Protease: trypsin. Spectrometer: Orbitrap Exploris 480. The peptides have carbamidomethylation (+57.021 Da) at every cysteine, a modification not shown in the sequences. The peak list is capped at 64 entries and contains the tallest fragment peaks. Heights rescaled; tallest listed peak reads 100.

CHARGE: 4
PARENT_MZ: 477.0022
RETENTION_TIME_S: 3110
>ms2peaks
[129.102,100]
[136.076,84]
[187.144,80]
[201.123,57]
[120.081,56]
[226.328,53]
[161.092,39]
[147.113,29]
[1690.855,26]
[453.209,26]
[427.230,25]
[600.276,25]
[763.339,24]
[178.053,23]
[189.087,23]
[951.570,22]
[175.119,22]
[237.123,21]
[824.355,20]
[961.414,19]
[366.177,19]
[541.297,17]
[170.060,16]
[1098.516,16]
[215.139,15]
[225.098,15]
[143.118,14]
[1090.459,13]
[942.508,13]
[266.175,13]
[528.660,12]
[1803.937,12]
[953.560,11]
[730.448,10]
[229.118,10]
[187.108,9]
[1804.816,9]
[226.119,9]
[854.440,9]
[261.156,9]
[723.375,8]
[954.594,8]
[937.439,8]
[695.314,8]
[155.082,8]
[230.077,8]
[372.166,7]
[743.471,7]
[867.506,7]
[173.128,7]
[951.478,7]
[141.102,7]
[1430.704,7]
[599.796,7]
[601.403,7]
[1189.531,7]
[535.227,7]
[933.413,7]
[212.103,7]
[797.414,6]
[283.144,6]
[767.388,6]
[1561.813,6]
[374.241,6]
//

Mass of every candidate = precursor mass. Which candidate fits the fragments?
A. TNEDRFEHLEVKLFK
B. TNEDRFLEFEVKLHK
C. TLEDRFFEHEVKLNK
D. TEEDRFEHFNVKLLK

Option: C; peptide: TLEDRFFEHEVKLNK.

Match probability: 0.99
Labelled peaks: 129.102 is y1-H2O; 187.144 is a2; 120.081 is immonium F; 147.113 is y1; 1690.855 is y13; 366.177 is int. HEV; 215.139 is b2; 1803.937 is y14; 730.448 is y6; 261.156 is y2; 867.506 is y7; 601.403 is y5; 1561.813 is y12; 374.241 is y3